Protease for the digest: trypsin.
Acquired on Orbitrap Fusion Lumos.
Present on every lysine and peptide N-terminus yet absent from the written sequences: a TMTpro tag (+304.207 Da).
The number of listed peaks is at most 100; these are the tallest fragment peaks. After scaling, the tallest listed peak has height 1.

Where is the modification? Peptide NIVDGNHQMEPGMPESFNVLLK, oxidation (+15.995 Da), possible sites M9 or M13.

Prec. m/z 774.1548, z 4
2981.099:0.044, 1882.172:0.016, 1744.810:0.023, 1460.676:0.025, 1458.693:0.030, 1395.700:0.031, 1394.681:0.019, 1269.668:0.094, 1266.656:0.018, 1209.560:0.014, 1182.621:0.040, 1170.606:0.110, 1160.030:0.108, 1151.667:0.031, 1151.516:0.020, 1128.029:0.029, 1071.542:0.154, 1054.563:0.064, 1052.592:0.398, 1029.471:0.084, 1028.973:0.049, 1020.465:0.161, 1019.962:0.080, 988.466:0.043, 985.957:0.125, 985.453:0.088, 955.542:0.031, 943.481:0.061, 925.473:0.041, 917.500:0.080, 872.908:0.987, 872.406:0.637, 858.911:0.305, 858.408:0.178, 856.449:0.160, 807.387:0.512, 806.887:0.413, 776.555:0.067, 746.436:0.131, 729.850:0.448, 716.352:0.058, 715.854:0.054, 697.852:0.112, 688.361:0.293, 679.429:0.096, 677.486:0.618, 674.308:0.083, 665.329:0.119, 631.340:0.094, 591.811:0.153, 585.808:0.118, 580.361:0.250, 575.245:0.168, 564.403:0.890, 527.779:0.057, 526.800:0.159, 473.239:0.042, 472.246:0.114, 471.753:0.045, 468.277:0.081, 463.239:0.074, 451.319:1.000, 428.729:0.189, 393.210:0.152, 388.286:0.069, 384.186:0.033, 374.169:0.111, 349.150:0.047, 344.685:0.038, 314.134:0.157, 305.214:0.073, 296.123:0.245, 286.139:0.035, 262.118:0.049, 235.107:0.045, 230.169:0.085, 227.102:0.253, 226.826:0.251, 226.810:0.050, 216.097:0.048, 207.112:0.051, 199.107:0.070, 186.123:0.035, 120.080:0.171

Looking at b9++ at 665.329, b10++ at 729.850 and b12++ at 806.887, the match is with M9, not with M13. The modification is located at M9, i.e. NIVDGNHQM(ox)EPGMPESFNVLLK.

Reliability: 99%
Matched peaks:
mz,ion
451.319,y1+
564.403,y2+
677.486,y3+
776.555,y4+
746.436,b4+
917.500,b6+
1054.563,b7+
527.779,b7++
1182.621,b8+
591.811,b8++
665.329,b9++
1458.693,b10+
729.850,b10++
806.887,b12++
872.406,b13++
985.453,b15++
1028.973,b16++
1019.962,b16-H2O++
1020.465,b16-NH3++
199.107,EP-CO internal
207.112,SF-CO internal
227.102,EP internal
235.107,SF internal
262.118,FN internal
296.123,PES-H2O internal
314.134,PES internal
349.150,SFN internal
575.245,PESFN internal
674.308,PESFNV internal
120.080,Imm-F
305.214,whole tag
807.387,b12++ iso1
872.908,b13++ iso1
985.957,b15++ iso1
1029.471,b16++ iso1
Further peaks fit a co-eluting peptide: YYGPASQVVPEFVEK [z=3] - y2+ 580.361, b2+ 631.340, y3+ 679.429, b3+ 688.361, b5+ 856.449, b6+ 943.481, y5+ 955.542, y6+ 1052.592, b7+ 1071.542, y7+ 1151.667, b8+ 1170.606